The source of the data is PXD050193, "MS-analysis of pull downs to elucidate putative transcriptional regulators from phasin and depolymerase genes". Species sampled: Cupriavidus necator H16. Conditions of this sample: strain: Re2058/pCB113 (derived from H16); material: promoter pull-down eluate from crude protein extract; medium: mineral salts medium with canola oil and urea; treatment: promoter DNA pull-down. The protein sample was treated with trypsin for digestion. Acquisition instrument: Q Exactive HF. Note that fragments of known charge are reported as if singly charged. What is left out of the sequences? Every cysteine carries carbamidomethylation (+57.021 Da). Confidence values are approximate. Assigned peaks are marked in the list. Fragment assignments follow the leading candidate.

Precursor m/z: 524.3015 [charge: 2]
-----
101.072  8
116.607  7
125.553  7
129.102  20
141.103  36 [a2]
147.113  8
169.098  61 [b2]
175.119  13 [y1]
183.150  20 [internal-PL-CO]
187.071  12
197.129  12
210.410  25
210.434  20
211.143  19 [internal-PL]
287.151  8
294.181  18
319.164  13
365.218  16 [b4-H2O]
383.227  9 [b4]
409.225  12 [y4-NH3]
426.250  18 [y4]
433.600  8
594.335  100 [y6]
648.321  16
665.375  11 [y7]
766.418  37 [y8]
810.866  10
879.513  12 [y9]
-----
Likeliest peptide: APLTAPAPPGR
Confidence: confident, 99%
Precursor mass error: +1.1 ppm; Cleavages seen: 6 of 10; From protein: FadR family transcriptional regulator (E6A55_31570, A0AAF1D4N8); Organism: Cupriavidus necator; Observed mass: 1046.588 Da; Order not fixed by the main ion series: A1-P2, P6-A7, P8-G10